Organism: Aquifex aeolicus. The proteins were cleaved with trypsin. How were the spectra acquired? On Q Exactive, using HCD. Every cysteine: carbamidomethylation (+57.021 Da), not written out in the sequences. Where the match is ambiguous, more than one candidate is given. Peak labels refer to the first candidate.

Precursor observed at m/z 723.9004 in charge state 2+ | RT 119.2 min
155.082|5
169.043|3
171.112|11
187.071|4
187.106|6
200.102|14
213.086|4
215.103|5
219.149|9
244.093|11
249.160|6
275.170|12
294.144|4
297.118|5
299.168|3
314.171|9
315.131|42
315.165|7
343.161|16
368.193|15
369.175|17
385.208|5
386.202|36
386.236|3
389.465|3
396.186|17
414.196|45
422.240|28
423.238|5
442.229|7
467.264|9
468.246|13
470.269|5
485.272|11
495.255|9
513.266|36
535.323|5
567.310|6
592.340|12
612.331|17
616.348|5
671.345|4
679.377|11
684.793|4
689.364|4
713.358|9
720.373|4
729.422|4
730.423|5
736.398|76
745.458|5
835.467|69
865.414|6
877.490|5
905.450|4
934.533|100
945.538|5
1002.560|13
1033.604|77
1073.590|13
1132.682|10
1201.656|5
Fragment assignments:
275.170 y3
422.240 y4
535.323 y5
592.340 y6
679.377 y7
736.398 y8
835.467 y9
934.533 y10
1033.604 y11
1132.682 y12
200.102 b3
315.131 b4
414.196 b5
513.266 b6
612.331 b7
297.118 b4-H2O
396.186 b5-H2O
495.255 b6-H2O
386.202 a5
485.272 a6
171.112 GI internal
187.071 AD internal
187.106 DV-CO internal
215.103 DV internal
244.093 GAD internal
314.171 DVV internal
315.165 GSGI internal
343.161 GADV internal
385.208 ADVV internal
Call: AGADVVVVGSGIFGAK - 99%
Mods: none
Formula: C65H107N17O20
Monoisotopic mass: 1445.7878 Da
Error: -1.1 ppm
Explained intensity: 77%
Bond coverage: 11 of 15
Organism: Aquifex aeolicus
Observed mass: 1445.786 Da
Order not shown by the fragments: A1-A3, G14-K16
Another precursor seems to contribute: FVQAGAEVSTLLGR (2+), giving y7 745.458, y9 945.538, y10 1002.560, y11 1073.590, y12 1201.656